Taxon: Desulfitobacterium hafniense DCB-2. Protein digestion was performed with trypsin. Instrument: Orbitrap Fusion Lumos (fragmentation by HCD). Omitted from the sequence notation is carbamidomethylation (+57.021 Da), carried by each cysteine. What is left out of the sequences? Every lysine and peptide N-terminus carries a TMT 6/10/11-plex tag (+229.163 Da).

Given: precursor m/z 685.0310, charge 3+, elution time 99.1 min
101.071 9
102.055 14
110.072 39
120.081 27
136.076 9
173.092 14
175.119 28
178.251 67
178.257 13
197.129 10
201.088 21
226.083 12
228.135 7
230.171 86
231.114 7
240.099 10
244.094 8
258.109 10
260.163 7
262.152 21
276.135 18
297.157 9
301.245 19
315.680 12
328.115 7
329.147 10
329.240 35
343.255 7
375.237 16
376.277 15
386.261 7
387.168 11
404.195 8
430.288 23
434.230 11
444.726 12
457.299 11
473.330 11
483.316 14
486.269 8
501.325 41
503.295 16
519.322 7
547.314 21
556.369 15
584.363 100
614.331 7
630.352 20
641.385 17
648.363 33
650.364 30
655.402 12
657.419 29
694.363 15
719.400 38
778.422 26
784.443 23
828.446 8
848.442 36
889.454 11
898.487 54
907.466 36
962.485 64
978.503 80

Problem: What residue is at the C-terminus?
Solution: Arginine [R].

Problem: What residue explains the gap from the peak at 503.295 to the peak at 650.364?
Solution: Difference 147.069, in line with phenylalanine (F) (residue mass 147.068).

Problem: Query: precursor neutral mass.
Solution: 2052.071 Da, obtained as 3 × (m/z − 1.00728).

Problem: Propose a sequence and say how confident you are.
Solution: M(ox)GLTAENIAEQFQISR
Confidence in the match: 99%

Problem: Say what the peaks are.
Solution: 175.119 [y1] | 262.152 [y2] | 375.237 [y3] | 503.295 [y4] | 650.364 [y5] | 778.422 [y6] | 907.466 [y7] | 978.503 [y8] | 434.230 [b2] | 547.314 [b3] | 648.363 [b4] | 719.400 [b5] | 848.442 [b6] | 962.485 [b7] | 486.269 [y4-NH3] | 889.454 [y7-H2O] | 483.316 [b3-CH4SO] | 584.363 [b4-CH4SO] | 630.352 [b4-H2O] | 655.402 [b5-CH4SO] | 784.443 [b6-CH4SO] | 898.487 [b7-CH4SO] | 519.322 [a3] | 329.147 [int AEQ] | 404.195 [int QFQ] | 101.071 [immonium Q] | 102.055 [immonium E] | 120.081 [immonium F] | 230.171 [cleaved tag]